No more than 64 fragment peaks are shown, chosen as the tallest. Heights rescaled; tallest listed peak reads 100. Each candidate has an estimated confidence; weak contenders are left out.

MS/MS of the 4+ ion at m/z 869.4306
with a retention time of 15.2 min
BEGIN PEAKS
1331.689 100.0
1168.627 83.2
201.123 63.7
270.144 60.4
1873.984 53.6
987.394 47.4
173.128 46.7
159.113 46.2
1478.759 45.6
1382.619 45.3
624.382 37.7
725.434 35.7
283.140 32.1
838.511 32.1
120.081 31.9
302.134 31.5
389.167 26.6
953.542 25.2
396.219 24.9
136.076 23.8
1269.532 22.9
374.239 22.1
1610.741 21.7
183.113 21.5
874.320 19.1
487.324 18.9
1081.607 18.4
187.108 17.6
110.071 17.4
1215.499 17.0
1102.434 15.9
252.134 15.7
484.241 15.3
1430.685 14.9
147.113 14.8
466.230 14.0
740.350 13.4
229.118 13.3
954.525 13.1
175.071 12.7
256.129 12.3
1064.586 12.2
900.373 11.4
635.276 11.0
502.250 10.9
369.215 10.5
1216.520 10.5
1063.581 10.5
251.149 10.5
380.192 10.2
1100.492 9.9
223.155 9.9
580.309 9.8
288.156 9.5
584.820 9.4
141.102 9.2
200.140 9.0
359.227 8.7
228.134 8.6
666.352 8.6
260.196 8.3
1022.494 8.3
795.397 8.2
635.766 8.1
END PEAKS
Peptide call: ISSVDLSC[Carbamidomethyl]C[Carbamidomethyl]SLEHLPANLFYSQDLTHLNLK
Posterior probability: 0.99
Precursor error: -0.8 ppm
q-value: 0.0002
Neutral mass: 3473.693 Da
Stretches of unproven order: I1-S2, V4-D5, S7-L14, P15-L18
Marked peaks:
147.113	y1+ +K
260.196	y2+ +L
374.239	y3+ +N
487.324	y4+ +L
624.382	y5+ +H
725.434	y6+ +T
838.511	y7+ +L
953.542	y8+ +D
1081.607	y9+ +Q
1168.627	y10+ +S
584.820	y10++
1331.689	y11+ +Y
666.352	y11++
1478.759	y12+ +F
1873.984	y16+
1430.685	y24++
201.123	b2+ +IS
288.156	b3+ +S
502.250	b5+ +VD
1063.581	y9-H2O+
1064.586	y9-NH3+
183.113	b2-H2O+
270.144	b3-H2O+
369.215	b4-H2O+
484.241	b5-H2O+
173.128	a2+
159.113	SV-CO internal
175.071	SS internal
187.108	SV internal
200.140	NL-CO internal
223.155	HL-CO internal
228.134	NL internal
229.118	DL internal
251.149	HL internal
283.140	PAN internal
302.134	SVD internal
380.192	LEH internal
389.167	SSVD internal
110.071	immonium H
120.081	immonium F
136.076	immonium Y

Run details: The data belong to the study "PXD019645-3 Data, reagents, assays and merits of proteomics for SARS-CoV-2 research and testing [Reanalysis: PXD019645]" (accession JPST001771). Conditions of this sample: material: cells. Protease for the digest: trypsin. Analysis was carried out on Orbitrap Fusion Lumos.